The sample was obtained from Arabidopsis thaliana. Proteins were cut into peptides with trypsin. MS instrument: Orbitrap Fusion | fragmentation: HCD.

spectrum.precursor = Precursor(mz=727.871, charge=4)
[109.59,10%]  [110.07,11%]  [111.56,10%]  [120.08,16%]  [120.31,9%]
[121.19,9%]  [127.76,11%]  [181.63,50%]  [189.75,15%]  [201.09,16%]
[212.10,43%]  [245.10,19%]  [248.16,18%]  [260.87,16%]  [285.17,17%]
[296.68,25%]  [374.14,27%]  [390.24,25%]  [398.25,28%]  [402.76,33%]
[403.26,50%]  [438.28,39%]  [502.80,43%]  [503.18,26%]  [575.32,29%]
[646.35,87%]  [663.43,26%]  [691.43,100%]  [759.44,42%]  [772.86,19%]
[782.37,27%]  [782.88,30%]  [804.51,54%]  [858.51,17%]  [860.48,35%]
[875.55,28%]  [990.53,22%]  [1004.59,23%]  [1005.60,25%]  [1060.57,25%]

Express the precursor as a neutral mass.
From (m/z − 1.00728) × 4 we get 2907.455 Da.

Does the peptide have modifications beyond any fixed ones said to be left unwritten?
Yes, specifically oxidation on M14.

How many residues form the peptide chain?
A total of 27 residues.

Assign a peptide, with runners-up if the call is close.
* QRIPPVLAELNDPM[+15.9949]EEAETIANASGVK, 98%

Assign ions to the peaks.
390.24 (y4), 575.32 (y6), 646.35 (y7), 759.44 (y8), 860.48 (y9), 1060.57 (y11), 285.17 (b2), 398.25 (b3), 248.16 (b4++), 296.68 (b5++), 691.43 (b6), 804.51 (b7), 402.76 (b7++), 875.55 (b8), 438.28 (b8++), 1004.59 (b9), 502.80 (b9++), 772.86 (y15-H2O++), 663.43 (a6), 201.09 (int AE), 245.10 (int PM[+15.9949]), 374.14 (int PM[+15.9949]E), 503.18 (int PM[+15.9949]EE), 1005.60 (b9 iso1)

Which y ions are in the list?
y4, y6, y7, y8, y9 and y11.

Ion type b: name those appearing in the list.
b2, b3, b4, b5, b6, b7, b8 and b9.

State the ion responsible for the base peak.
Peak at m/z 691.43, assigned b6: the first 6 residues (QRIPPV), charge 1+.

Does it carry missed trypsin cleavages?
1 left uncut: after R2.